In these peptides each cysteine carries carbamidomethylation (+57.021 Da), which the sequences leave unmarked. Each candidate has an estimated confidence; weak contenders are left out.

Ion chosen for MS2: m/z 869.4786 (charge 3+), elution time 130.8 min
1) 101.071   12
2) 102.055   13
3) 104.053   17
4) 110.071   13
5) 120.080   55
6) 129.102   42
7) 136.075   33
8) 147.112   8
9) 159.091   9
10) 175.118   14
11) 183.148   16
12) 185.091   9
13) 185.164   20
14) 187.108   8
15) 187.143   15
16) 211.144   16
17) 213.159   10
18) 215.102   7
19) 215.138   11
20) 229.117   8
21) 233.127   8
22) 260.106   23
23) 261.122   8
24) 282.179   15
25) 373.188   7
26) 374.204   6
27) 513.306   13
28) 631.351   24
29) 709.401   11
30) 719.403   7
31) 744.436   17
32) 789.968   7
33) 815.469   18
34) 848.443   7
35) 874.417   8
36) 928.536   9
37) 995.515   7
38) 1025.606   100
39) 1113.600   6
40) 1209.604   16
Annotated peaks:
| m/z | ion |
|---|---|
| 175.118 | y1 +R |
| 631.351 | y6 |
| 744.436 | y7 +I |
| 815.469 | y8 +A |
| 1025.606 | y10 +PL |
| 513.306 | y10++ |
| 719.403 | b7 |
| 848.443 | b8 +E |
| 995.515 | b9 +F |
| 1209.604 | b11 +VD |
| 183.148 | internal PL-CO |
| 187.108 | internal VS |
| 187.143 | internal LT-CO |
| 211.144 | internal PL |
| 215.102 | internal VD |
| 215.138 | internal LT |
| 229.117 | internal VE |
| 282.179 | internal PLA |
| 101.071 | immonium Q |
| 102.055 | immonium E |
| 120.080 | immonium F |
| 136.075 | immonium Y |
Peptide: SKGIAYVEFVDVSSVPLAIGLTGQR
Conf.: strong, 90%
PTMs: none
Calculated monoisotopic mass: 2605.4116 Da
Precursor error: +0.9 ppm
Bonds covered: 9 of 24
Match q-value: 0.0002
Protein: RNA-binding protein 39 (Rbm39, Q8VH51)
Species: Mus musculus

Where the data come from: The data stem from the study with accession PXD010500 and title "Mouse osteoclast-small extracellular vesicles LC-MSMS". The sample material stems from Mus musculus. The sample: strain: RAW264.7; material: small extracellular vesicles from maturing osteoclasts; treatment: RANKL 100 ng/mL and M-CSF 10 ng/mL; medium: alpha-MEM with 10% FBS; extract: 100,000 g pellet, tryptic digest. The digest was prepared with trypsin. MS instrument: Q Exactive.